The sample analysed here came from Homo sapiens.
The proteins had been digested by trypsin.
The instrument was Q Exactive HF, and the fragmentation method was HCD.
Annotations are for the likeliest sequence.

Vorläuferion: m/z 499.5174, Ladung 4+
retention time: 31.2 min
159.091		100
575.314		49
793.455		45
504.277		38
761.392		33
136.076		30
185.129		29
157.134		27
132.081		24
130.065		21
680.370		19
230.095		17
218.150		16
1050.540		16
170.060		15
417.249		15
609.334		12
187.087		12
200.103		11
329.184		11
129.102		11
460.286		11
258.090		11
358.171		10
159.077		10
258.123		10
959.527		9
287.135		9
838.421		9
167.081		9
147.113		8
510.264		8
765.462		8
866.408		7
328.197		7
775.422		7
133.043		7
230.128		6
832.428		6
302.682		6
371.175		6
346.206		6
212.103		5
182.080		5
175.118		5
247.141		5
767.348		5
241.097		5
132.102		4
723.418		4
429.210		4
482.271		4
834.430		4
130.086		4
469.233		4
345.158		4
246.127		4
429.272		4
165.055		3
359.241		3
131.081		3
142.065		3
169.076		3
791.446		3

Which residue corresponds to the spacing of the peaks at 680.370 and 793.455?
The separation is 113.085, consistent with leucine or isoleucine (L/I) at residue mass 113.084.

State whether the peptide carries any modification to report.
Yes. To report: carbamidomethylation on C10.

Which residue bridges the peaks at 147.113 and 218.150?
The gap comes to 71.037. The residue that fits is alanine (A), residue mass 71.037.

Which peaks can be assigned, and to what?
147.11 (y1 +K), 218.15 (y2 +A), 346.21 (y3 +Q), 417.25 (y4 +A), 504.28 (y5 +S), 575.31 (y6 +A), 761.39 (y7 +W), 832.43 (y8 +A), 185.13 (b2 +LA), 680.37 (b7), 793.46 (b8 +L), 1050.54 (b10 +PC(+57.02)), 129.10 (y1-H2O), 130.09 (y1-NH3), 328.20 (y3-H2O), 329.18 (y3-NH3), 157.13 (a2), 765.46 (a8), 131.08 (internal AS-CO), 159.08 (internal AS), 200.10 (internal AQ), 230.10 (internal PC(+57.02)-CO), 230.13 (internal AW-CO), 258.09 (internal PC(+57.02)), 258.12 (internal AW), 287.14 (internal SAQ), 345.16 (internal C(+57.02)LA), 358.17 (internal ASAQ), 371.18 (internal LPC(+57.02)), 133.04 (immonium C(cam)), 159.09 (immonium W)

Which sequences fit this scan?
LAVTTHGLPC(+57.02)LAWASAQAK
Match probability: 99%
Alternative assignments: none

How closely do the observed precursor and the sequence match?
Error -0.1 ppm vs. calculated m/z 499.5175.

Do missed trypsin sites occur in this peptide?
None.

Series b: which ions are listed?
b2, b7, b8 and b10.